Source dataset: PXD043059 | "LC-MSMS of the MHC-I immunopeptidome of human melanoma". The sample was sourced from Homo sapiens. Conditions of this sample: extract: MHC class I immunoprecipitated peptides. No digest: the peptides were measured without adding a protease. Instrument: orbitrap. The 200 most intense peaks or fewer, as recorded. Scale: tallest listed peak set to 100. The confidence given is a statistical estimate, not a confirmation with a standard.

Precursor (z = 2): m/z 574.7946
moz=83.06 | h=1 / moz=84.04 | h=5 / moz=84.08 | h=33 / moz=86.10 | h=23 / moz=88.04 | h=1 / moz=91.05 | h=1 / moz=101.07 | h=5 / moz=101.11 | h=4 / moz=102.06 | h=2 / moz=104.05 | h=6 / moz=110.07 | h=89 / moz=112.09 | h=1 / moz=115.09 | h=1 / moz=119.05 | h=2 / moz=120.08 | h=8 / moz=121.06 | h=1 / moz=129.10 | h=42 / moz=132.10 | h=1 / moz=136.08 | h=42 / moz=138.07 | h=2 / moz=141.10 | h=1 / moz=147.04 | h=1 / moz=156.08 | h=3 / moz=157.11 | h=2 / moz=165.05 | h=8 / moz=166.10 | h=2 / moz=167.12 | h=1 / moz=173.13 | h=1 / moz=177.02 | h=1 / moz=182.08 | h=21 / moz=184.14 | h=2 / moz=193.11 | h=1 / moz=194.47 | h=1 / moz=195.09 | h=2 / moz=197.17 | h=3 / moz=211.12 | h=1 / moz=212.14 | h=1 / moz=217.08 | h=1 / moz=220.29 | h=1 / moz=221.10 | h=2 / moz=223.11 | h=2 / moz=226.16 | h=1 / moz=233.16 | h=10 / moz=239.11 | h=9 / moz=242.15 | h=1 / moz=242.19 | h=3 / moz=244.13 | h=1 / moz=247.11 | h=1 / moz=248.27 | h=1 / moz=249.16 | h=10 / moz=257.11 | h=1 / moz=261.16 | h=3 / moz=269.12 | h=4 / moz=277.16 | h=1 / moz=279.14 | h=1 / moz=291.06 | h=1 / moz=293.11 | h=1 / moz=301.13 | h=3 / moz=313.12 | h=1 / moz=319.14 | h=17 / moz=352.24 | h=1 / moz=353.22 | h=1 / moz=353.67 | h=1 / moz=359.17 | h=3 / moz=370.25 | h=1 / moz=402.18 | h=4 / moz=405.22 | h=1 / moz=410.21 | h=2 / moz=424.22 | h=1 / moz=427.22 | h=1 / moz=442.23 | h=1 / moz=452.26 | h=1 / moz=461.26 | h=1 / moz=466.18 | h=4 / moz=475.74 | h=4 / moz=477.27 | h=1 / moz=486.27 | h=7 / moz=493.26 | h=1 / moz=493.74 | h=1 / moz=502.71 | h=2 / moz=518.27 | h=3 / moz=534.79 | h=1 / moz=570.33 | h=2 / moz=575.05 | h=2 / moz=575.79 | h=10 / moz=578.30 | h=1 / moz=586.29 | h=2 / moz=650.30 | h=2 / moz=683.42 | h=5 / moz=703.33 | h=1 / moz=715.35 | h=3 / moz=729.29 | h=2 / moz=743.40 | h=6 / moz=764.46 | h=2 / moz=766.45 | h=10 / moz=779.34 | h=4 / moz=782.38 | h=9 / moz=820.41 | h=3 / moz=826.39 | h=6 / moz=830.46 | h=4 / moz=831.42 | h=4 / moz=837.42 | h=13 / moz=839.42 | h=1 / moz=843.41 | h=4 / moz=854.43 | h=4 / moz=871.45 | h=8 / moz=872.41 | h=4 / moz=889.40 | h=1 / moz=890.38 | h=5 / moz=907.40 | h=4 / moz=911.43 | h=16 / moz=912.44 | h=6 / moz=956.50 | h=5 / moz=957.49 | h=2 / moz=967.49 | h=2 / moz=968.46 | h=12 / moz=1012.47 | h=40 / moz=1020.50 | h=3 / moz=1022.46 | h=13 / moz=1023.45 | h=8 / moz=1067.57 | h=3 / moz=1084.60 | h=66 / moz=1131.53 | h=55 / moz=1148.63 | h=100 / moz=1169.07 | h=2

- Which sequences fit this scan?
  KLQEALM[+15.9949]HY (confident)

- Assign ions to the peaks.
  y_1 (182.08) | y_2 (319.14) | y_3 (466.18) | y_5 (650.30) | y_6 (779.34) | y_7 (907.40) | y_8 (1020.50) | b_2 (242.19) | b_3 (370.25) | b_5 (570.33) | b_6 (683.42) | b_7 (830.46) | b_8 (967.49) | y_2-H2O (301.13) | y_3-CH4SO (402.18) | y_7-H2O (889.40) | y_7-NH3 (890.38) | b_3-H2O (352.24) | b_3-NH3 (353.22) | b_5-NH3²⁺ (277.16) | b_7-CH4SO (766.45) | b_8-NH3²⁺ (475.74) | a_1 (101.11) | int LQEA (442.23) | immonium E-H2O (84.04) | immonium K-NH3 (84.08) | immonium L/I (86.10) | immonium Q (101.07) | immonium E (102.06) | immonium M (104.05) | immonium H (110.07) | immonium Y (136.08)

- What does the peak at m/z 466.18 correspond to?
  The peak at m/z 466.18 belongs to y_3, i.e. the last 3 residues (MHY), charge 1+.

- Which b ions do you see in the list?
  b2, b3, b5, b6, b7 and b8.

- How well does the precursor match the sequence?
  Computed m/z 574.7921, giving +4.4 ppm error.